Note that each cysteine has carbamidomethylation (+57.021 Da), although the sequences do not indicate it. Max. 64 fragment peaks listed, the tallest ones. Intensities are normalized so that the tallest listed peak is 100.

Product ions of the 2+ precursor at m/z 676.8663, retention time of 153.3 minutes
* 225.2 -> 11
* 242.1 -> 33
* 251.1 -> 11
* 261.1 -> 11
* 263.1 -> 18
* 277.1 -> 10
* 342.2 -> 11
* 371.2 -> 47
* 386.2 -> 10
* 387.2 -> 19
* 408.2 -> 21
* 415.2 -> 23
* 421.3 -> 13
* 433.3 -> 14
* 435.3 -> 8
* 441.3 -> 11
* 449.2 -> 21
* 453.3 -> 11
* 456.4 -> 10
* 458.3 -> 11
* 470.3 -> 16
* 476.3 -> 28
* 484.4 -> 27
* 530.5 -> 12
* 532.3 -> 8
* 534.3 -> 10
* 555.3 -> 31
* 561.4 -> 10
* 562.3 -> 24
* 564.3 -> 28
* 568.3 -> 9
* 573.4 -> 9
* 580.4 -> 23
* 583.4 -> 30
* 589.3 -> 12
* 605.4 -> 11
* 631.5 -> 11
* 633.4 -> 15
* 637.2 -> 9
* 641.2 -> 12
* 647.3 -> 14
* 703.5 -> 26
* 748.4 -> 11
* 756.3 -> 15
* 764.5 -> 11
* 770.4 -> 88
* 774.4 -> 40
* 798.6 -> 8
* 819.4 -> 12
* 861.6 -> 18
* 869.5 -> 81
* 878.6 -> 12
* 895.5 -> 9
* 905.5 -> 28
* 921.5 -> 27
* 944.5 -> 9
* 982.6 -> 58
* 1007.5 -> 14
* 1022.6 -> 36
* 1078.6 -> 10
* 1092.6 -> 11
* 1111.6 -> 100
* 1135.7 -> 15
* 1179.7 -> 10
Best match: IQQ[+0.9840]IVSQFFGGK
Confidence: 99%
Other contenders: none
Mods: deamidation on Q3; Molecular formula: C63H97N15O18; Share of listed intensity explained: 44%; Bond coverage: 8 of 11; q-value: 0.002; Source protein: Heat shock 70 kDa protein (CGC20_5105, A0A3S7WZX1); Position in protein: 347-358; Organism: Leishmania donovani; Residues the ladder does not order: I1-Q2, G10-K12
Assignments:
* 225.2 -> 11 = b2-NH3
* 242.1 -> 33 = b2
* 251.1 -> 11 = ?
* 261.1 -> 11 = y3
* 263.1 -> 18 = ?
* 277.1 -> 10 = ?
* 342.2 -> 11 = y6++
* 371.2 -> 47 = b3
* 386.2 -> 10 = ?
* 387.2 -> 19 = ?
* 408.2 -> 21 = y4
* 415.2 -> 23 = ?
* 421.3 -> 13 = ?
* 433.3 -> 14 = ?
* 435.3 -> 8 = y8++
* 441.3 -> 11 = ?
* 449.2 -> 21 = ?
* 453.3 -> 11 = ?
* 456.4 -> 10 = a4
* 458.3 -> 11 = ?
* 470.3 -> 16 = ?
* 476.3 -> 28 = ?
* 484.4 -> 27 = b4
* 530.5 -> 12 = ?
* 532.3 -> 8 = ?
* 534.3 -> 10 = ?
* 555.3 -> 31 = y5
* 561.4 -> 10 = ?
* 562.3 -> 24 = ?
* 564.3 -> 28 = ?
* 568.3 -> 9 = ?
* 573.4 -> 9 = ?
* 580.4 -> 23 = ?
* 583.4 -> 30 = b5
* 589.3 -> 12 = ?
* 605.4 -> 11 = ?
* 631.5 -> 11 = ?
* 633.4 -> 15 = ?
* 637.2 -> 9 = ?
* 641.2 -> 12 = ?
* 647.3 -> 14 = ?
* 703.5 -> 26 = ?
* 748.4 -> 11 = ?
* 756.3 -> 15 = ?
* 764.5 -> 11 = ?
* 770.4 -> 88 = y7
* 774.4 -> 40 = ?
* 798.6 -> 8 = b7
* 819.4 -> 12 = ?
* 861.6 -> 18 = ?
* 869.5 -> 81 = y8
* 878.6 -> 12 = ?
* 895.5 -> 9 = ?
* 905.5 -> 28 = ?
* 921.5 -> 27 = ?
* 944.5 -> 9 = ?
* 982.6 -> 58 = y9
* 1007.5 -> 14 = ?
* 1022.6 -> 36 = ?
* 1078.6 -> 10 = ?
* 1092.6 -> 11 = b9
* 1111.6 -> 100 = y10
* 1135.7 -> 15 = ?
* 1179.7 -> 10 = ?

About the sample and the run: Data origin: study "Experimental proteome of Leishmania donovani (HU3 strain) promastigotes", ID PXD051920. Sample organism: Leishmania donovani. Experimental condition: strain: HU3; material: promastigote cells; time: mid-logarithmic growth phase; medium: RPMI with 10% fetal bovine serum and hemin. The peptides come from proteins digested with trypsin. Spectra were acquired on LTQ Orbitrap Velos. Fragments were measured at unit resolution, so match them within 0.5 m/z.